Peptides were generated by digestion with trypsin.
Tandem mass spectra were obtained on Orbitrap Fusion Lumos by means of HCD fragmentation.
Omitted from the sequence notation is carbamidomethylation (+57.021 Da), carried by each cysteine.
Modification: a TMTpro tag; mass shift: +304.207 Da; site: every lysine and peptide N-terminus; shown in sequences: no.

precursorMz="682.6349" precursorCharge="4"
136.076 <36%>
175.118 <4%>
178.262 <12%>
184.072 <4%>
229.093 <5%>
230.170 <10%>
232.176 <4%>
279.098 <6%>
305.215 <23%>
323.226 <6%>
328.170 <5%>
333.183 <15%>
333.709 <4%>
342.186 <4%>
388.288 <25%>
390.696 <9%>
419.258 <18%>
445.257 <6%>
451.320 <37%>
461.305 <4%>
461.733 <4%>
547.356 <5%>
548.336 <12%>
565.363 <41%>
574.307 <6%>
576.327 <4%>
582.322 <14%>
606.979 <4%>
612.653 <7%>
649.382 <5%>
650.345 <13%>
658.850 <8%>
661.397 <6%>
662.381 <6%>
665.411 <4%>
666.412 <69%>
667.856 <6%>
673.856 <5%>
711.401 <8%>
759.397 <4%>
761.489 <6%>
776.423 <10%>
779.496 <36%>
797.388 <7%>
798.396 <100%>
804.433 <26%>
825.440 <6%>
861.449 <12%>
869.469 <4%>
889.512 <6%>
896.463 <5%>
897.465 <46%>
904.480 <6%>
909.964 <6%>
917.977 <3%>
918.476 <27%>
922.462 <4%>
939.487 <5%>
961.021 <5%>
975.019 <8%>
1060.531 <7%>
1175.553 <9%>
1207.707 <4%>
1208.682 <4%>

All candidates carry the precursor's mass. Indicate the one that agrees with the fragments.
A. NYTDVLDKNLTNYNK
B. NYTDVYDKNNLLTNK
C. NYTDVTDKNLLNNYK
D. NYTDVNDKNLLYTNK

It's B: NYTDVYDKNNLLTNK. Totals of matched b and y ions: 6 for A, 15 for B, 5 for C and 8 for D.

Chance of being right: 99%
Assigned peaks: 136.08: imm. Y, 229.09: internal-NN, 279.10: internal-YD, 305.22: whole tag, 333.71: y3++, 419.26: b1+, 451.32: y1+, 547.36: y2-H2O+, 548.34: y2-NH3+, 565.36: y2+, 582.32: b2+, 649.38: y3-NH3+, 661.40: internal-KNN, 662.38: internal-DKN, 666.41: y3+, 711.40: internal-YDK, 761.49: y4-H2O+, 776.42: internal-DKNN, 779.50: y4+, 798.40: b4+, 804.43: b8++, 825.44: internal-YDKN, 861.45: b9++, 869.47: a5+, 897.47: b5+, 909.96: b10-NH3++, 918.48: b10++, 975.02: b11++, 1060.53: b6+, 1175.55: b7+